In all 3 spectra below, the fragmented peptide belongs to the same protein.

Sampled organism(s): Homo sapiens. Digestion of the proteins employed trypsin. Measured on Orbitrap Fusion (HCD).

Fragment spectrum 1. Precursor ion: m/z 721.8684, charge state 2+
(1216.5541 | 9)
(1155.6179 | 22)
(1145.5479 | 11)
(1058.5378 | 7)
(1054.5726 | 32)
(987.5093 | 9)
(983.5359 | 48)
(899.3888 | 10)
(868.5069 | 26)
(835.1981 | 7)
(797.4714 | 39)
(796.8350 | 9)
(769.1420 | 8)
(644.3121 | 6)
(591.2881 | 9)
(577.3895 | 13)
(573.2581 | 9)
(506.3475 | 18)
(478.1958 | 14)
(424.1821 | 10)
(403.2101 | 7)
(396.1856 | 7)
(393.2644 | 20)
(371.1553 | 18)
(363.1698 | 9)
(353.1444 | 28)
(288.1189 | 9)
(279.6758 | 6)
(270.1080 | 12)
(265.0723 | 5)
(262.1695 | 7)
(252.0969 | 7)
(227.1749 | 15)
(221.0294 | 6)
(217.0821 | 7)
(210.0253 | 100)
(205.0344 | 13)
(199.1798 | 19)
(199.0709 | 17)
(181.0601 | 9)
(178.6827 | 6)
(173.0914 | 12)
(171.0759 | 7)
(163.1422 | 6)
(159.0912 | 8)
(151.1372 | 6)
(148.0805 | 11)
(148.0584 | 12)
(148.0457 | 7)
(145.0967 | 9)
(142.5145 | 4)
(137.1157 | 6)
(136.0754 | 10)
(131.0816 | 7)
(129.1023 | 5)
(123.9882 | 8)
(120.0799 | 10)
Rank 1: ESATADAGYAILEK(+4.03) (confidence 99%)
Peak labels:
151.14: y1
393.26: y3
506.35: y4
577.39: y5
797.47: y7
868.51: y8
983.54: y9
1054.57: y10
1155.62: y11
217.08: b2
288.12: b3
262.17: y2-H2O
199.07: b2-H2O
270.11: b3-H2O
371.16: b4-H2O
1145.55: b12-H2O
145.10: int(AT-CO)
173.09: int(AT)
199.18: int(IL-CO)
227.17: int(IL)
136.08: Y immonium

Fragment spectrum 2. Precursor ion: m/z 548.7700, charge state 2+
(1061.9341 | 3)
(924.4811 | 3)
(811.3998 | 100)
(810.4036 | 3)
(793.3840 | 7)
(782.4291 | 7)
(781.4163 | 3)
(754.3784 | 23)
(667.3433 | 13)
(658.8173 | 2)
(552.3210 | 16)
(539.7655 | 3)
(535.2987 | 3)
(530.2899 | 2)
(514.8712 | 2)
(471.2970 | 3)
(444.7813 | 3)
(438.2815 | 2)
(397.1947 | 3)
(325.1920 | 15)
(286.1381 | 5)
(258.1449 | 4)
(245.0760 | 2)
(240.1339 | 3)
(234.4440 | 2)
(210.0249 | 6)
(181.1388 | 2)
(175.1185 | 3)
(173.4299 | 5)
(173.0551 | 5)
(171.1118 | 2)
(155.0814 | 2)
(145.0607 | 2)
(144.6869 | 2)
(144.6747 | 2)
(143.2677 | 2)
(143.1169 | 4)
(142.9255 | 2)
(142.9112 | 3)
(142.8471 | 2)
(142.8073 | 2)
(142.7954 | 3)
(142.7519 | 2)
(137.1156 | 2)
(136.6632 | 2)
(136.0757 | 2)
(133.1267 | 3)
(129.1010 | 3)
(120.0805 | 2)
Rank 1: DGLGSDNIGSR(+6.02) (confidence 99%)
Peak labels:
181.14: y1
325.19: y3
438.28: y4
552.32: y5
667.34: y6
754.38: y7
811.40: y8
924.48: y9
173.06: b2
286.14: b3
535.30: y5-NH3
793.38: y8-H2O
397.19: y8-H2O²⁺
145.06: a2
258.14: a3
539.77: prec-H2O²⁺
143.12: int(GL-CO)
171.11: int(GL)

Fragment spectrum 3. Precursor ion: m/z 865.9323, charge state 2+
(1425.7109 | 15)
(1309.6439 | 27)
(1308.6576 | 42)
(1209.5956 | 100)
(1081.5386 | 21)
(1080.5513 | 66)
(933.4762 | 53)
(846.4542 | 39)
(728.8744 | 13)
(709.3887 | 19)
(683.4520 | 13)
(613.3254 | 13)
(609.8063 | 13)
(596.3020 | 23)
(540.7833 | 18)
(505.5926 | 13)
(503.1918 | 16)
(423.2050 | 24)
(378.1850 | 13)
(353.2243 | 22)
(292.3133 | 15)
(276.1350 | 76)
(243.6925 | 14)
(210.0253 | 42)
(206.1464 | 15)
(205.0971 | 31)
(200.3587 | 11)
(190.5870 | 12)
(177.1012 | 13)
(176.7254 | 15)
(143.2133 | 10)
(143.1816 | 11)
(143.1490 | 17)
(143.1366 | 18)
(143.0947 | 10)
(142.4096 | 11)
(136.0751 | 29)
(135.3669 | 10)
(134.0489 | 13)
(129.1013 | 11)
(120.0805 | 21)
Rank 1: GFAFVEFSHLQDATR(+6.02) (confidence 99%)
Peak labels:
353.22: y3
596.30: y5
709.39: y6
846.45: y7
933.48: y8
1080.55: y9
540.78: y9²⁺
1209.60: y10
1308.66: y11
205.10: b2
276.14: b3
423.21: b4
177.10: a2
120.08: F immonium

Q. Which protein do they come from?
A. RNA-binding protein 10 (RBM10, P98175).

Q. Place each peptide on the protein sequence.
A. GFAFVEFSHLQDATR (172-186), ESATADAGYAILEK (686-699), DGLGSDNIGSR (854-864).

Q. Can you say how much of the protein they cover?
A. 40 of 930 residues (4%).